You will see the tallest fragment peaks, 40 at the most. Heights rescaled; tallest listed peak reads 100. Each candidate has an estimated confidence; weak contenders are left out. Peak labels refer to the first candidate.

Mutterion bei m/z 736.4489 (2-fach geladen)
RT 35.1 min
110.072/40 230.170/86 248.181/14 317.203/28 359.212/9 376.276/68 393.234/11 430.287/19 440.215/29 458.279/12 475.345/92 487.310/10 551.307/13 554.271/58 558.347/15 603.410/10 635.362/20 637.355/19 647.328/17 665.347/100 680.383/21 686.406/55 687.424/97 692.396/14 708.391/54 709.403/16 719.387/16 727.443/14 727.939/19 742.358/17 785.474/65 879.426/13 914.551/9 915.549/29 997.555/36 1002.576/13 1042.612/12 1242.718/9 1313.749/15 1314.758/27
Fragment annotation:
376.276,y1 +K[TMT6plex]
475.345,y2 +V
687.424,y4 +PD
914.551,y6 +QV
1042.612,y8 +GA
317.203,b1 +[TMT6plex]-S
430.287,b2 +L
487.310,b3 +G
558.347,b4 +A
686.406,b5 +Q
785.474,b6 +V
997.555,b8 +PD
727.443,p-H2O++
727.939,p-NH3++
440.215,int. QVPD
230.170,intact tag
Hits:
- [TMT6plex]-SLGAQVPDVK[TMT6plex]	99%
Elemental formula: C60[13C]8H116N14[15N]2O19; Calculated monoisotopic mass: 1470.8812 Da; Precursor error: +1.4 ppm; Explained intensity: 54%; Bonds covered: 8 of 9; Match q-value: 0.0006; Source protein: Dolichyl-diphosphooligosaccharide--protein glycosyltransferase subunit 2 (Rpn2, P25235); Protein's organism: Rattus norvegicus; Precursor neutral mass: 1470.883 Da; Termini: one end was not made by the enzyme; Residues the ladder does not order: P7-D8

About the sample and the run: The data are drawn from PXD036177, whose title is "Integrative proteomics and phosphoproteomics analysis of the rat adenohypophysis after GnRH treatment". Sample source (organism): Rattus norvegicus. Sample conditions: material: adenohypophysis; multiplexed conditions: negative control and GnRH (gonadorelin) treated. Proteins were digested with trypsin. Setup: Q Exactive HF, HCD.